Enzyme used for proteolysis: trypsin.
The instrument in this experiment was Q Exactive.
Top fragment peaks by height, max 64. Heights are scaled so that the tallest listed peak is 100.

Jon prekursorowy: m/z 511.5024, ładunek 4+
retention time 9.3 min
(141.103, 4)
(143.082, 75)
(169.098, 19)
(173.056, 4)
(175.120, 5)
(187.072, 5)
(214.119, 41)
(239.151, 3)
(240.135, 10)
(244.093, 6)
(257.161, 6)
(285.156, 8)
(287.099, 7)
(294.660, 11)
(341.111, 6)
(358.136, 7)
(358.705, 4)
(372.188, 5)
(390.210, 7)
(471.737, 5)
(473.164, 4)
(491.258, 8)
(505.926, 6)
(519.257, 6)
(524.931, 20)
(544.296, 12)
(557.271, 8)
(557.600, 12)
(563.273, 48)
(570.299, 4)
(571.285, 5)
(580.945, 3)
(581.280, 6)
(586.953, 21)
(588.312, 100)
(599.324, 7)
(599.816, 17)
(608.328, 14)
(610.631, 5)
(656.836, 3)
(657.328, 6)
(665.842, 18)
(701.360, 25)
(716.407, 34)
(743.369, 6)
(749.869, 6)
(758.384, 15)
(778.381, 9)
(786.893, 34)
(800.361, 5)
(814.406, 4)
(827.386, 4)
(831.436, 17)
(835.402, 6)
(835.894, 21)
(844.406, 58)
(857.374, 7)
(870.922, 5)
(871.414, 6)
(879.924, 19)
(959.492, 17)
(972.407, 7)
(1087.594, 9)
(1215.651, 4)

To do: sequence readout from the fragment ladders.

Neutral precursor mass: 2041.980 Da, from m/z 511.5024 at charge 4+.

y series (read from the C-terminus; start 19.018, water plus a proton):
y1 175.120: +156.102 = R
y3 390.210: +215.090 = a mass that would fit N + T, or Q + S
y4 491.258: +101.048 = T
y5 588.312: +97.054 = P
y6 716.407: +128.095 = K
y7 831.436: +115.029 = D
y8 959.492: +128.056 = Q
y9 1087.594: +128.102 = K
y10 1215.651: +128.057 = Q
Going from the last y ion to the whole peptide (MH+): 827.34 = an unresolved gap

The b-ion series, read from the N-terminus, with a start of 1.007 (one proton):
b2 143.082: +142.075 = a mass that would fit A + A
b3 214.119: +71.037 = A
b4 285.156: +71.037 = A

Given the precursor mass, the b ion at 285.156 and the y ion at 1215.651 break bonds that are 543.19 apart: an unresolved gap

What the steps support is <142.075>AA<543.19>QKQDKPT<215.090>R; they leave the rest open.

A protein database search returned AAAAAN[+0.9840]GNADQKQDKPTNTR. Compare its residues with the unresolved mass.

The gap of 142.075 is AA, calculated 142.074.
The gap of 543.19 is AN[+0.9840]GNAD, calculated 543.193.
The gap of 215.090 is NT, calculated 215.091.
Total: 2041.978 Da calculated, 2041.980 Da from the precursor.

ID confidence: almost certain, 99%
What each peak is:
| m/z | ion |
|---|---|
| 143.082 | b2 |
| 173.056 | int N[+0.9840]G |
| 175.120 | y1 |
| 187.072 | int AN[+0.9840] |
| 214.119 | b3 |
| 244.093 | int DQ |
| 257.161 | a4 |
| 285.156 | b4 |
| 287.099 | int N[+0.9840]GN |
| 294.660 | y5^2 |
| 358.136 | int AN[+0.9840]GN |
| 358.705 | y6^2 |
| 372.188 | int DQK |
| 390.210 | y3 |
| 471.737 | y8-NH3^2 |
| 491.258 | y4 |
| 505.926 | y13^3 |
| 524.931 | y14^3 |
| 544.296 | y9^2 |
| 563.273 | y15^3 |
| 570.299 | y5-H2O |
| 571.285 | y5-NH3 |
| 586.953 | y16^3 |
| 588.312 | y5 |
| 599.324 | y10-H2O^2 |
| 599.816 | y10-NH3^2 |
| 608.328 | y10^2 |
| 610.631 | y17^3 |
| 656.836 | y11-H2O^2 |
| 657.328 | y11-NH3^2 |
| 665.842 | y11^2 |
| 701.360 | y12^2 |
| 716.407 | y6 |
| 749.869 | y13-NH3^2 |
| 758.384 | y13^2 |
| 778.381 | y14-NH3^2 |
| 786.893 | y14^2 |
| 814.406 | y7-NH3 |
| 831.436 | y7 |
| 835.402 | y15-H2O^2 |
| 835.894 | y15-NH3^2 |
| 844.406 | y15^2 |
| 870.922 | y16-H2O^2 |
| 871.414 | y16-NH3^2 |
| 879.924 | y16^2 |
| 959.492 | y8 |
| 1087.594 | y9 |
| 1215.651 | y10 |